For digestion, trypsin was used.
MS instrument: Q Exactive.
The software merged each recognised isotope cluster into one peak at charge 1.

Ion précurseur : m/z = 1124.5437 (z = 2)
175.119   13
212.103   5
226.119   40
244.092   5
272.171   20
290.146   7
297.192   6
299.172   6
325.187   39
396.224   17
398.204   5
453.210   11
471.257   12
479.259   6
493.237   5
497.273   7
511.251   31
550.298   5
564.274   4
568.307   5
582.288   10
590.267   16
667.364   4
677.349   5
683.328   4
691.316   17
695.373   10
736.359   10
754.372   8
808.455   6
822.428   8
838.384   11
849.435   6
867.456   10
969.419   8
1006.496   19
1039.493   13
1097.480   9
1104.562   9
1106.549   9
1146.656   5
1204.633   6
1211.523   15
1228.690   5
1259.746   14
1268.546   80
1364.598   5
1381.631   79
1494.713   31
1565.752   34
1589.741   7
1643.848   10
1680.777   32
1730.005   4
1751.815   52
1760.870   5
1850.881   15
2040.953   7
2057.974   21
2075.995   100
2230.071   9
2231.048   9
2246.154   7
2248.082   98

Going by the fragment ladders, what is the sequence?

At charge 2+, a precursor m/z of 1124.5437 gives a neutral mass of 2247.073 Da.

Starting from water plus a proton (19.018), the y series reads from the C-terminus:
y1 175.119: +156.101 = R
y2 290.146: +115.027 = D
y3 453.210: +163.064 = Y
y4 590.267: +137.057 = H
y5 691.316: +101.049 = T
y6 838.384: +147.068 = F
y7 969.419: +131.035 = M
y8 1097.480: +128.061 = Q
y9 1211.523: +114.043 = N
y10 1268.546: +57.023 = G
y11 1381.631: +113.085 = L/I
y12 1494.713: +113.082 = L/I
y13 1565.752: +71.039 = A
y14 1680.777: +115.025 = D
y15 1751.815: +71.038 = A
y16 1850.881: +99.066 = V
y18 2075.995: +225.114 = a gap, perhaps P + Q
The last y ion falls 172.09 short of MH+, which corresponds to a gap, perhaps A + T

b series from the N-terminal end, starting value H+ (1.007):
b? 398.204: +397.197 = an unread stretch
b? 497.273: +99.069 = V
b? 568.307: +71.034 = A
b? 683.328: +115.021 = D
b? 754.372: +71.044 = A
b? 867.456: +113.084 = L/I

Reading, N- to C-terminus: {172.09}{225.114}VADALLGNQMFTHYDR (unresolved stretches are given as masses). L = Leu or Ile.

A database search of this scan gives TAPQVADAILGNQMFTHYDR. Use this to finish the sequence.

TA weighs 172.085, for the gap of 172.09.
PQ weighs 225.111, for the gap of 225.114.
The peptide's calculated mass is 2247.074 Da.

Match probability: 0.99
Identified fragments:
2075.995,y18
2248.082,precursor
1268.546,y10
1381.631,y11
1751.815,y15
226.119,int(PQ)
325.187,int(PQV)
1565.752,y13
1680.777,y14
1494.713,y12
511.251,int(PQVAD)
2057.974,y18-H2O
691.316,y5
396.224,int(APQV)
590.267,y4
1211.523,y9
1850.881,y16
175.119,y1
838.384,y6
453.210,y3
867.456,b9
736.359,b8-H2O
582.288,int(PQVADA)
1097.480,y8
969.419,y7
754.372,b8
290.146,y2
497.273,b5
479.259,b5-H2O
299.172,int(QVA)
550.298,b6-H2O
398.204,b4
1364.598,y11-NH3
568.307,b6
683.328,b7